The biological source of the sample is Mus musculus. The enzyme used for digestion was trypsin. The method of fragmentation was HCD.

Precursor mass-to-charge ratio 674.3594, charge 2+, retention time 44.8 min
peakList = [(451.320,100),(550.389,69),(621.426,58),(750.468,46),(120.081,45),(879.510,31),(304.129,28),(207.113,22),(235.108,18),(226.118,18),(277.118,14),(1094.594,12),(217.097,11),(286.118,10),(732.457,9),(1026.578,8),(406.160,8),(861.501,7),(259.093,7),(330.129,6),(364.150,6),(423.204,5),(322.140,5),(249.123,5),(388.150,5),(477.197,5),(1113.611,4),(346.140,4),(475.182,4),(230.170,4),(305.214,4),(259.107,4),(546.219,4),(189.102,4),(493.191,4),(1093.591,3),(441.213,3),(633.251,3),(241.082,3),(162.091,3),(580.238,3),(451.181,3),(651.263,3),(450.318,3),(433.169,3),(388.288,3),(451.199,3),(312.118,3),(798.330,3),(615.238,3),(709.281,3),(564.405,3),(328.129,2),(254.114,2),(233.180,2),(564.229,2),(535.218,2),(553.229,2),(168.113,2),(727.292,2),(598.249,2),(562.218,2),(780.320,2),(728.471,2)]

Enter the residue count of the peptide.
The peptide is 9 residues long.

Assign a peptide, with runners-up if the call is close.
1) FSSFEEAVK(tmtpro)	0.99

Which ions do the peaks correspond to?
  451.320 y1
  550.389 y2
  621.426 y3
  750.468 y4
  879.510 y5
  1026.578 y6
  1113.611 y7
  235.108 b2
  322.140 b3
  598.249 b5
  727.292 b6
  798.330 b7
  732.457 y4-H2O
  861.501 y5-H2O
  217.097 b2-H2O
  304.129 b3-H2O
  451.199 b4-H2O
  580.238 b5-H2O
  709.281 b6-H2O
  780.320 b7-H2O
  207.113 a2
  241.082 internal-EE-H2O
  249.123 internal-FE-CO
  259.093 internal-EE
  259.107 internal-FE-H2O
  277.118 internal-FE
  312.118 internal-EEA-H2O
  330.129 internal-EEA
  346.140 internal-SFE-H2O
  364.150 internal-SFE
  388.150 internal-FEE-H2O
  406.160 internal-FEE
  451.181 internal-SSFE
  477.197 internal-FEEA
  493.191 internal-SFEE
  120.081 imm F
  305.214 cleaved tag

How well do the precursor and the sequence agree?
We calculate m/z 674.3594, so the error is 0.0 ppm.

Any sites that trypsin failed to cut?
No site was missed.

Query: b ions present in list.
b2, b3, b5, b6 and b7.